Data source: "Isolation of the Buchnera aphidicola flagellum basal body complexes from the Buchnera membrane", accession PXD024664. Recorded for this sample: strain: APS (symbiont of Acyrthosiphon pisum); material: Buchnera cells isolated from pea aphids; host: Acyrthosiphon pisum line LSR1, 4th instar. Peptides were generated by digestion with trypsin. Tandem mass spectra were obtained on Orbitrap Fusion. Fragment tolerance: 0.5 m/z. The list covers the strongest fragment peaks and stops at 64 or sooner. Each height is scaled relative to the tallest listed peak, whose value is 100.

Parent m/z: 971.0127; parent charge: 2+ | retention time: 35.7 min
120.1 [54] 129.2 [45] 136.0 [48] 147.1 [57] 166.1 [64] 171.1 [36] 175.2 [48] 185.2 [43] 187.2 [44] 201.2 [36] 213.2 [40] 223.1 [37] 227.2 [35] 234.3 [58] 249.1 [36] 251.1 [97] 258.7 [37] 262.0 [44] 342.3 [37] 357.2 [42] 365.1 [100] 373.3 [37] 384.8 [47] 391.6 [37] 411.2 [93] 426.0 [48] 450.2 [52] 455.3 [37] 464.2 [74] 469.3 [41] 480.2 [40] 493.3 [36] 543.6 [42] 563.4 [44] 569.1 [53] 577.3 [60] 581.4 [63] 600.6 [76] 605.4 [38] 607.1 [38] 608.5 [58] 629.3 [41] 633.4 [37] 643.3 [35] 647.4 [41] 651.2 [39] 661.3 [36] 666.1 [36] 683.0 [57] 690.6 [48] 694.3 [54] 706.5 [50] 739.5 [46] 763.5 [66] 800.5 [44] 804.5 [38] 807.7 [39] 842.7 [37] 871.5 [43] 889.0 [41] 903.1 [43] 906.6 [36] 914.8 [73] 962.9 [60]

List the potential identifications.
IHNINNGFLNQVIETSK - 99%

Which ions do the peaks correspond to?
immonium F 120.1
y1 147.1
a2 223.1
y2 234.3
b2 251.1
b3 365.1
y4 464.2
y5 577.3
b6 706.5
b7 763.5
y7 804.5

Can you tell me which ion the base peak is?
Ion: b3. m/z: 365.1. Corresponds to the first 3 residues (IHN), charge 1+.